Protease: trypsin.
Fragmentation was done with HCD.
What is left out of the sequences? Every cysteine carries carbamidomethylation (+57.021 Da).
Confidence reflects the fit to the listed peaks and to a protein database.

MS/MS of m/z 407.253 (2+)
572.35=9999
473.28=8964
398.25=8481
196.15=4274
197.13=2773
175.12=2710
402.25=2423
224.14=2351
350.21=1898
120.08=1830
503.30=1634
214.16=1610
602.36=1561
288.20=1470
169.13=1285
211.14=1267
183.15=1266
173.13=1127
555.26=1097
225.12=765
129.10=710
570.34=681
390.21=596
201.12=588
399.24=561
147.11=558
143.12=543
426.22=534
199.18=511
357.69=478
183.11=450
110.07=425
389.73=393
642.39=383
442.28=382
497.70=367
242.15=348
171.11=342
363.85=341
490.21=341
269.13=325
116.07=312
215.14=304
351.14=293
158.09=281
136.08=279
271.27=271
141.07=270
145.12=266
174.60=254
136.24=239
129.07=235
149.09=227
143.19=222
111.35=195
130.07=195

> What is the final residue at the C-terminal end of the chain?
R, that is, arginine.

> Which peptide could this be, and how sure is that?
QLVANLR (almost certain, 98%)

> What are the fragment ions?
175.12,y1
288.20,y2
402.25,y3
473.28,y4
572.35,y5
242.15,b2
158.09,y1-NH3
224.14,b2-H2O
225.12,b2-NH3
214.16,a2
398.25,p-H2O 2+
143.12,int VA-CO
171.11,int VA